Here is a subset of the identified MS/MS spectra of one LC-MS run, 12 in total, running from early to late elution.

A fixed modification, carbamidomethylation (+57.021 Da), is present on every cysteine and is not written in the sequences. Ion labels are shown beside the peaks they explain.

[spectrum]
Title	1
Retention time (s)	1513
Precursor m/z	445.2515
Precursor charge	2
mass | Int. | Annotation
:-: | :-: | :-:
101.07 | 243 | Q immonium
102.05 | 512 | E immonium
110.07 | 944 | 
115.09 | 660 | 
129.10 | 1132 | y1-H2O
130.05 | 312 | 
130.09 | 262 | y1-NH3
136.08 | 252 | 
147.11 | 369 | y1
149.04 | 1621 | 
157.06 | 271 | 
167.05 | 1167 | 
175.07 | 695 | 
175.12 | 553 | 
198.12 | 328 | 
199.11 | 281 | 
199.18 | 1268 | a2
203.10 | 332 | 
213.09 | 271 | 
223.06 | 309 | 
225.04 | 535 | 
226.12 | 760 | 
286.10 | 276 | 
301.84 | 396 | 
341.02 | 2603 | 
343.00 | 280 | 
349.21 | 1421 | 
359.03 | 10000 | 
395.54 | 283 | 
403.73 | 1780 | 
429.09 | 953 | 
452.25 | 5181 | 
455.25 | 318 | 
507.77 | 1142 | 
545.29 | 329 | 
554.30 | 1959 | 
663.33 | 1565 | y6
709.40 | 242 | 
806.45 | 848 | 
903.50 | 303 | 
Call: LITEQASK
Probability correct: 90%
Modified residues: none
Cleavages seen: 2 of 7

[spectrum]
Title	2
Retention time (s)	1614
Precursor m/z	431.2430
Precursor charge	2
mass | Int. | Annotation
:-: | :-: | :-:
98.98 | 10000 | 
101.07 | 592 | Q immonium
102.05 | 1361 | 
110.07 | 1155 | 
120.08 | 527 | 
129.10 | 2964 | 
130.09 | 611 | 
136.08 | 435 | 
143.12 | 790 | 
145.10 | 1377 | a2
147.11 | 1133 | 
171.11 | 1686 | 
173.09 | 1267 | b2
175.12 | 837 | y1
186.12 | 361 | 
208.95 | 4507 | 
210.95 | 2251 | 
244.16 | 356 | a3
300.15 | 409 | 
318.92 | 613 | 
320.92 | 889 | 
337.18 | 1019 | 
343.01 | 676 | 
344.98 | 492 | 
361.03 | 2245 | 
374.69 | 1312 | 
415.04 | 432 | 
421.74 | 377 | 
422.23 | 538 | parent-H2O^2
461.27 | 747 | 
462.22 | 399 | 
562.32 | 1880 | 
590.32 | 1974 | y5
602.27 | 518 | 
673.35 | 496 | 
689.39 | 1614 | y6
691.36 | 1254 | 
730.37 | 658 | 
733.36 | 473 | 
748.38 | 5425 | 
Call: TAVSSQLR
Probability correct: 90%
Modified residues: none
Cleavages seen: 3 of 7

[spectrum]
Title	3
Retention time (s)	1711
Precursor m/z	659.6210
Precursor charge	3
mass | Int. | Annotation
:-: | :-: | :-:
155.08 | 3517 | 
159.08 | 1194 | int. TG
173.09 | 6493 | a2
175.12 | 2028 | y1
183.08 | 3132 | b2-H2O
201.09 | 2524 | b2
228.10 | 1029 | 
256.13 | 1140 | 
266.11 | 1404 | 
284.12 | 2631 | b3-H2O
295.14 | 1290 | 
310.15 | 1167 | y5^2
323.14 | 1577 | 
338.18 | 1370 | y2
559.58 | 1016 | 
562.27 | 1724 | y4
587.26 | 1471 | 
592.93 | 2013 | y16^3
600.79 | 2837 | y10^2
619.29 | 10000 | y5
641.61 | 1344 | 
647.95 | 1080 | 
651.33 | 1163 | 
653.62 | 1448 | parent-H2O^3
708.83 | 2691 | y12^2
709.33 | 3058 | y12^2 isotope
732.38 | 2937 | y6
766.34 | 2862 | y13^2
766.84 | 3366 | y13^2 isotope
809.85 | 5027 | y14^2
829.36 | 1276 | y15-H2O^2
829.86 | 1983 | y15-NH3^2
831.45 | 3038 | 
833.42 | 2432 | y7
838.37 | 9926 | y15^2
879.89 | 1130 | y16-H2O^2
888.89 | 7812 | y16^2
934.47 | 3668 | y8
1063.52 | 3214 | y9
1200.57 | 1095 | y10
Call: EATGSDSEHETTLGSHYR
Probability correct: 99%
Modified residues: none
Cleavages seen: 14 of 17

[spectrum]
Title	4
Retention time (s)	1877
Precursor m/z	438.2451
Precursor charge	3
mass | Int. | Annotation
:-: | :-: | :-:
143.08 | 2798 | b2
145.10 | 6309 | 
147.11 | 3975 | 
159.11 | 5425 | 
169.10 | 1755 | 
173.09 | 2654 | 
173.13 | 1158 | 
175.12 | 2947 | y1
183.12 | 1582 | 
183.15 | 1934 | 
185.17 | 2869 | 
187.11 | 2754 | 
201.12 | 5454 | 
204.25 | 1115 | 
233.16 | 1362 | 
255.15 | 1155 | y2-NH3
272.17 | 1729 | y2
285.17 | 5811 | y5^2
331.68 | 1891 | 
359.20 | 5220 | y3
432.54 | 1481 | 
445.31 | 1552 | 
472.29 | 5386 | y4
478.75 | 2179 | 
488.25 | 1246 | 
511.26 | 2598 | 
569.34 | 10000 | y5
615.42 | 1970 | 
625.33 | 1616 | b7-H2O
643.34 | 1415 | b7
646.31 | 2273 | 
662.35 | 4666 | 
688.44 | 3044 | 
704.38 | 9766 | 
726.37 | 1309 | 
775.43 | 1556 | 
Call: AAVKGESTPLSPR
Probability correct: 99%
Modified residues: none
Cleavages seen: 7 of 12

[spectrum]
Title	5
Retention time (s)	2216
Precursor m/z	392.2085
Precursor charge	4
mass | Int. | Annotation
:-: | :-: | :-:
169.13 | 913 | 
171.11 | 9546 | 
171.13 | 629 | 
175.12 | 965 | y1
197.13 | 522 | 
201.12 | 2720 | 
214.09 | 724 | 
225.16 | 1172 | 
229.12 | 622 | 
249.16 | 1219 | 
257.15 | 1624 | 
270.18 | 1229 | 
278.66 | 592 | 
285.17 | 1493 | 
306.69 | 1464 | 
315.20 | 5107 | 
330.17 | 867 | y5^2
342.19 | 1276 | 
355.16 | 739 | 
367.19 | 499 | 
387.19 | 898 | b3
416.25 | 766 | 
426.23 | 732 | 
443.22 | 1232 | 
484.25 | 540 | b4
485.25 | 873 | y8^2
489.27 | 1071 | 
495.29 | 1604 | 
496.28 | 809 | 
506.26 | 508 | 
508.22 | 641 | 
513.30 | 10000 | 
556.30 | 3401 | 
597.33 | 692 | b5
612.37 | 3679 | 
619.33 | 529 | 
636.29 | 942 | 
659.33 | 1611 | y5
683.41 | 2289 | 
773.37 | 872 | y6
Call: TERPLPVNPYHSR
Probability correct: 90%
Modified residues: none
Cleavages seen: 6 of 12
Another precursor seems to contribute: VAVPTPAK (2+), giving b2 171.11, b3 270.18, y3 315.20, y4 416.25, y5 513.30, y6 612.37, y7 683.41

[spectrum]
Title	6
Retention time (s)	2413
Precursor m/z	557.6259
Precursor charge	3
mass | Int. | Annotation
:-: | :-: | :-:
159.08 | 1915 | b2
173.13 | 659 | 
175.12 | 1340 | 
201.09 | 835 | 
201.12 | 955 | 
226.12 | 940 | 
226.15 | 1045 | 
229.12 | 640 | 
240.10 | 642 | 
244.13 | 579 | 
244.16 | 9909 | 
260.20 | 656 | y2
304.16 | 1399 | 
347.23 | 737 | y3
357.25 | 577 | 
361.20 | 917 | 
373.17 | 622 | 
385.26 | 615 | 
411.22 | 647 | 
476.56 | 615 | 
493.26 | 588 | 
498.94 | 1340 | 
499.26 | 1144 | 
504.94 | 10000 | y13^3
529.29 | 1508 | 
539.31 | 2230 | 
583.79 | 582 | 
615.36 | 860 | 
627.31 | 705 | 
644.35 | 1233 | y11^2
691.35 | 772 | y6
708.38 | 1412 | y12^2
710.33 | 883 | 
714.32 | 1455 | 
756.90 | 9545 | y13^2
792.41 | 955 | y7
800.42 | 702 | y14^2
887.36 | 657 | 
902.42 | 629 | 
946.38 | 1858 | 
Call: ASPQRPLETTQDSLK
Probability correct: 98%
Modified residues: none
Cleavages seen: 8 of 14

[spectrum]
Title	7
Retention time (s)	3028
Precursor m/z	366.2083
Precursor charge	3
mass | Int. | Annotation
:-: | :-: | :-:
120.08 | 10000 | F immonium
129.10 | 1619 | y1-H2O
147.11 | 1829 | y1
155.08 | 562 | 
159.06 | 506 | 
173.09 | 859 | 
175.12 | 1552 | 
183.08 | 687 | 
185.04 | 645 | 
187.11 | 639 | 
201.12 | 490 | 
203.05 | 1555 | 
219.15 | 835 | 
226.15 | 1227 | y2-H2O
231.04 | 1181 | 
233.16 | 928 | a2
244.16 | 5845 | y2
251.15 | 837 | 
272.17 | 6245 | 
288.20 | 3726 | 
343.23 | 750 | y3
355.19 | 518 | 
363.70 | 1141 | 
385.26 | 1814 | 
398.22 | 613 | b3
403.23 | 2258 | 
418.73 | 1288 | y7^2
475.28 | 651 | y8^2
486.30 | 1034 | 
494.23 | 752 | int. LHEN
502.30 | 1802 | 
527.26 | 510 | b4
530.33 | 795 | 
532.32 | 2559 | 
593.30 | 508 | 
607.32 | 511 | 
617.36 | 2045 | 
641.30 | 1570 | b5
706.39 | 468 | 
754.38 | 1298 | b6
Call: FLHENLVPK
Probability correct: 99%
Modified residues: none
Cleavages seen: 8 of 8

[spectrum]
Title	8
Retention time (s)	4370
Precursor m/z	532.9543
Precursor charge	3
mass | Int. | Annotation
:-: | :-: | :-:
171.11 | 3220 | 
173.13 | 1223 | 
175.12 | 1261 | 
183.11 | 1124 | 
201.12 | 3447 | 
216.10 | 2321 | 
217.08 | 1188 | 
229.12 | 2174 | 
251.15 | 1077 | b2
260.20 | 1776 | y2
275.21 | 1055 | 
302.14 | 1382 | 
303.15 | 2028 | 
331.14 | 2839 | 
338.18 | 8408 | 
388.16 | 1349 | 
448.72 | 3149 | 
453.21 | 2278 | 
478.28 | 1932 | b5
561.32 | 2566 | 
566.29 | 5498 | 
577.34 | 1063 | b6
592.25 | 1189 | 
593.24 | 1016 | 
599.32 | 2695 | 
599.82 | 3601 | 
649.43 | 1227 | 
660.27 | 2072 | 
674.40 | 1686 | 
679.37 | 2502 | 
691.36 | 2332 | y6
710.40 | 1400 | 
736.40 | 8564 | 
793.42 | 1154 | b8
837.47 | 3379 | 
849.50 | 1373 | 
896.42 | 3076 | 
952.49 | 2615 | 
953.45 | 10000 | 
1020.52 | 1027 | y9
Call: HIGGIVTDLSEQSLK
Probability correct: 90%
Modified residues: none
Cleavages seen: 6 of 14
Another precursor seems to contribute: LGCGILDYR (2+), giving b2 171.11, y1 175.12, b3 331.14, y2 338.18, b4 388.16, y3 453.21, y4 566.29, y5 679.37, y6 736.40, y8 953.45

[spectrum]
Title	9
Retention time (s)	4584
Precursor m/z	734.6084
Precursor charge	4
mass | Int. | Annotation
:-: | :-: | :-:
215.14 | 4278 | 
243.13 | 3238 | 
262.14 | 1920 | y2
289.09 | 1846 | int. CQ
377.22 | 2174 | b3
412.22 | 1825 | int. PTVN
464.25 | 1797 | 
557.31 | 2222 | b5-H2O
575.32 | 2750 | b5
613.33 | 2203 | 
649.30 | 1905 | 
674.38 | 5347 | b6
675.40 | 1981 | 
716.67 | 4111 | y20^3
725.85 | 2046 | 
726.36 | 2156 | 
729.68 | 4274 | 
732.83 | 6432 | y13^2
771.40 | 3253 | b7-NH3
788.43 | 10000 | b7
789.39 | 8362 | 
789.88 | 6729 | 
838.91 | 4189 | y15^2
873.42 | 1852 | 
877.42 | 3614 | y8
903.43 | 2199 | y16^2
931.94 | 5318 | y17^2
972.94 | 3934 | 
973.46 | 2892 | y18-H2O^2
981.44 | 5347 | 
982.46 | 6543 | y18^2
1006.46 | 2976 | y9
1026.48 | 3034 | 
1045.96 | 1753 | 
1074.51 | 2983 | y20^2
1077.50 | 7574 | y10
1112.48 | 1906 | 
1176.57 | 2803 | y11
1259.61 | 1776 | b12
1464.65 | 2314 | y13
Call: KTFPTVNPSTGEVICQVAEGSKEDVDK
Probability correct: 99%
Modified residues: only the fixed ones
Cleavages seen: 14 of 26

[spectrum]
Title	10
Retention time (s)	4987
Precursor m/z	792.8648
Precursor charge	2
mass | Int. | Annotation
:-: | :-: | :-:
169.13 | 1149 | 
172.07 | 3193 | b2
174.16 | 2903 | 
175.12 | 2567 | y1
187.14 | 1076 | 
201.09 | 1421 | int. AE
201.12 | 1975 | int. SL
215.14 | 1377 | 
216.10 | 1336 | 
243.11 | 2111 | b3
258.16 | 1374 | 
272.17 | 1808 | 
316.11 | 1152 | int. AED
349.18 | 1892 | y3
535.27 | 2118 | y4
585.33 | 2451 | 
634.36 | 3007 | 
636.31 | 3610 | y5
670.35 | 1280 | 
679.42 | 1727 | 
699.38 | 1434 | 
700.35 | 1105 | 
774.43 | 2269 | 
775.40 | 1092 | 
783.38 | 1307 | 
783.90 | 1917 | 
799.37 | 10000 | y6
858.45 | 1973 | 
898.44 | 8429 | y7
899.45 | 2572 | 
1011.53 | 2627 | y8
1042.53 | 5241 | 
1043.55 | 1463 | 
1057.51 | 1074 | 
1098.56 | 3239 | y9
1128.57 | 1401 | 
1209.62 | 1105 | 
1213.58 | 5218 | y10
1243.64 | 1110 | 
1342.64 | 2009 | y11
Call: GNAEDSLVYTWSSR
Probability correct: 99%
Modified residues: none
Cleavages seen: 11 of 13

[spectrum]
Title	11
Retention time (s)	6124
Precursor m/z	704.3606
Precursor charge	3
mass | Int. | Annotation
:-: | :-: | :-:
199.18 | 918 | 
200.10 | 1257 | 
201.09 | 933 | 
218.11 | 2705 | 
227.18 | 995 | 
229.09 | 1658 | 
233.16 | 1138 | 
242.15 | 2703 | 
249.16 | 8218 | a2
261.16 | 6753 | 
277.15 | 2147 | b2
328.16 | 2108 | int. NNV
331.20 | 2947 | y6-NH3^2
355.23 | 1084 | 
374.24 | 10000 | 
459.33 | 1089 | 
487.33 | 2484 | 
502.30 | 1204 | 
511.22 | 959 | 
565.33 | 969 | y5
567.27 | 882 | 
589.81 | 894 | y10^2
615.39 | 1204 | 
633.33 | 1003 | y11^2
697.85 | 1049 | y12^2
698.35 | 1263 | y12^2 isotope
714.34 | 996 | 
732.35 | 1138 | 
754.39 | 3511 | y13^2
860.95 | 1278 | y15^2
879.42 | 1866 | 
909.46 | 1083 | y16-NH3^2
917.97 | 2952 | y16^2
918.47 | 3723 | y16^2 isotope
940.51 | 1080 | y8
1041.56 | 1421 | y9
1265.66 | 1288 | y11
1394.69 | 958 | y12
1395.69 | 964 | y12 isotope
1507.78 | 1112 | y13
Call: YLNNVIESHTDFIFATVK
Probability correct: 99%
Modified residues: none
Cleavages seen: 9 of 17

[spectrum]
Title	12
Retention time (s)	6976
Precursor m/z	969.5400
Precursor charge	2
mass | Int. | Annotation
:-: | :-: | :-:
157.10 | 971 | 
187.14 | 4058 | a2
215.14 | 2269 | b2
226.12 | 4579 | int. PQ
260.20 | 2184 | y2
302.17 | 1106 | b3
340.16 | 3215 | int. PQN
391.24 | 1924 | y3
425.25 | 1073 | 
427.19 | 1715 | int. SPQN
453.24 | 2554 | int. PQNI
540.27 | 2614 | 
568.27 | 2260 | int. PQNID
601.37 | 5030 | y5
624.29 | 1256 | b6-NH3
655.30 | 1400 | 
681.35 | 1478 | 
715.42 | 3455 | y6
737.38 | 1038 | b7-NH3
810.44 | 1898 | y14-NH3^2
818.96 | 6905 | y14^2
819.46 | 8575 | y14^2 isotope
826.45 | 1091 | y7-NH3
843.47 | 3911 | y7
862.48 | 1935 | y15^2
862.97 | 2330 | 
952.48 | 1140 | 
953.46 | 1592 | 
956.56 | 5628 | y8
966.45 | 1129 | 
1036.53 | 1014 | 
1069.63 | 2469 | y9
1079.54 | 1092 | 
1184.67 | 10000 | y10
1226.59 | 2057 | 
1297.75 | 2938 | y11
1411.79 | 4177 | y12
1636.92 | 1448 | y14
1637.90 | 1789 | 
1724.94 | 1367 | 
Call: TISPQNIDILQNPLMIK
Probability correct: 99%
Modified residues: none
Cleavages seen: 12 of 16

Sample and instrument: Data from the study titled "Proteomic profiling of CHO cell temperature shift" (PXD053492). Taxon: Cricetulus griseus. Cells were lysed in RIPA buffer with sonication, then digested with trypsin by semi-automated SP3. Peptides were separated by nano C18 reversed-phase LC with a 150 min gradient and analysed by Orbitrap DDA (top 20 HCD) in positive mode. The sample: strain: CHO-K1 (monoclonal antibody producing); material: cells; medium: SFM-II; treatment: temperature shift to 31 °C. Protein digestion was performed with trypsin. Fragmentation: HCD; instrument: Orbitrap Eclipse.